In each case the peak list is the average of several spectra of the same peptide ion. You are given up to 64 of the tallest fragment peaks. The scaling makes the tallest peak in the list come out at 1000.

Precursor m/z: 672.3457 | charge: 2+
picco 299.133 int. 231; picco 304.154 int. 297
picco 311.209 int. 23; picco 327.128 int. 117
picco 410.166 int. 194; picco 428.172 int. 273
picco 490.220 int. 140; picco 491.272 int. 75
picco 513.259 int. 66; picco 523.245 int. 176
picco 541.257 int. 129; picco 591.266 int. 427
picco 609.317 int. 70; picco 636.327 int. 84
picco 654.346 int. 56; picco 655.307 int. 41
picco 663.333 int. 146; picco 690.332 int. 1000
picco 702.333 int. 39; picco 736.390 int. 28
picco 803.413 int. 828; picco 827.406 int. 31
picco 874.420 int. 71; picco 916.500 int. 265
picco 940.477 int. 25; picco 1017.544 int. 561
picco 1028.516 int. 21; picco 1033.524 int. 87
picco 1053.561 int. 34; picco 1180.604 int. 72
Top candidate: YYTLIVTAN[Deamidated]ER (almost certain, 99%)
Modified residues: deamidation on N9; Chemical formula: C61H94N14O20; Explained intensity: 92%; Cleavages seen: 8 of 10
Fragment ions: 299.133: a2, 304.154: y2, 327.128: b2, 410.166: b3-H2O, 428.172: b3, 490.220: y4, 491.272: internal YTLI, 513.259: a4, 523.245: b4-H2O, 541.257: b4, 591.266: y5, 636.327: b5-H2O, 654.346: b5, 663.333: parent-H2O 2+, 690.332: y6, 803.413: y7, 916.500: y8, 1017.544: y9, 1180.604: y10

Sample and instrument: Sample from Zea mays. Fragmentation type: CID.